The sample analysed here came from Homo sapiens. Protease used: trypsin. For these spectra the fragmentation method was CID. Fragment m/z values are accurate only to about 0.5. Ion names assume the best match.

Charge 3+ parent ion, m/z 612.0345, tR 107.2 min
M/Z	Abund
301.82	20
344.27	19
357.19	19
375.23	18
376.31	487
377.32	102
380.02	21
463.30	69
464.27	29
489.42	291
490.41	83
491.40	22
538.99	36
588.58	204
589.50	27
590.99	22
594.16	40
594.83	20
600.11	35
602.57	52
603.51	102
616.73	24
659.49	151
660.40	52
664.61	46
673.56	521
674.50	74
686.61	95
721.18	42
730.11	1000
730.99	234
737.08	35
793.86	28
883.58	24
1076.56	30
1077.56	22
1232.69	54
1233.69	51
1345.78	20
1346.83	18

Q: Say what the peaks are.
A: 376.31 y1 +K(tmt), 489.42 y2 +L, 602.57 y3 +I, 301.82 y3²⁺, 659.49 y4 +G, 380.02 y5²⁺ +V, 686.61 y11²⁺, 737.08 y12²⁺ +T, 463.30 b4, 1076.56 b10, 538.99 b10²⁺, 588.58 b11²⁺ +V, 1232.69 b12 +G, 1345.78 b13 +I, 673.56 b13²⁺, 730.11 b14²⁺ +L, 344.27 b3-H2O, 664.61 b13-H2O²⁺, 721.18 b14-H2O²⁺, 377.32 y1 isotope, 464.27 b4 isotope, 490.41 y2 isotope, 660.40 y4 isotope, 1077.56 b10 isotope, 1233.69 b12 isotope, 1346.83 b13 isotope

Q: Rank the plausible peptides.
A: FTITPSTTQVVGILK(tmt) [99%]

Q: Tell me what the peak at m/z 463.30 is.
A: It is b4 at m/z 463.30: the first 4 residues (FTIT), charge 1+.